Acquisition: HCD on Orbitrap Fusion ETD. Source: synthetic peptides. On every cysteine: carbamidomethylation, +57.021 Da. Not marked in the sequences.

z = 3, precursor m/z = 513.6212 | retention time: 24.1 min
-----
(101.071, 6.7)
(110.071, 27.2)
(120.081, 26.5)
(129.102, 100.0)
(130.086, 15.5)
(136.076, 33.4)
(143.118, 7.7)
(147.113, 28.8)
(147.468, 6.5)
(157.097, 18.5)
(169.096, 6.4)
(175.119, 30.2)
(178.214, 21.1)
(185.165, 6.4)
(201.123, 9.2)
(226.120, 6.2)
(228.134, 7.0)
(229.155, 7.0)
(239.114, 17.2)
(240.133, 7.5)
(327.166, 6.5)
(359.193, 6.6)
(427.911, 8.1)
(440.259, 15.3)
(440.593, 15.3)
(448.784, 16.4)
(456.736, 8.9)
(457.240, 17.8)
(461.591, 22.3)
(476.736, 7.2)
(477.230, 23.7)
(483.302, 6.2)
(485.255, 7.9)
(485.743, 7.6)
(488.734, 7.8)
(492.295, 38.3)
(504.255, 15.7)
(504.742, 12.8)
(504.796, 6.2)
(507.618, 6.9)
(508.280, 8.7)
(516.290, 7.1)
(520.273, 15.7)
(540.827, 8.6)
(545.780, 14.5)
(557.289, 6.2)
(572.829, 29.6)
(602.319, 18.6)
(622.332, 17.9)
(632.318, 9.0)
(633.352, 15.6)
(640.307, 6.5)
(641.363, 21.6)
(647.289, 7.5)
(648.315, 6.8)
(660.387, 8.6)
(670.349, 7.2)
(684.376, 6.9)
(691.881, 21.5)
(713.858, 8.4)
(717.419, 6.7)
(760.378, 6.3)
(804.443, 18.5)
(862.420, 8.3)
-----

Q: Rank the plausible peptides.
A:
1) GVTHLNISGLKM[Oxidation]PR (confident)

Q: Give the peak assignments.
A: 110.071 (imm. H); 129.102 (a2); 157.097 (b2); 175.119 (y1); 240.133 (b3-H2O); 427.911 (y11+++); 461.591 (y12+++); 483.302 (y4-CH4SO); 492.295 (p-CH4SO+++); 507.618 (p-H2O+++); 516.290 (y9++); 540.827 (y10-CH4SO++); 572.829 (y10++); 622.332 (b6); 641.363 (y11++); 660.387 (y5); 691.881 (y12++); 717.419 (y6); 804.443 (y7)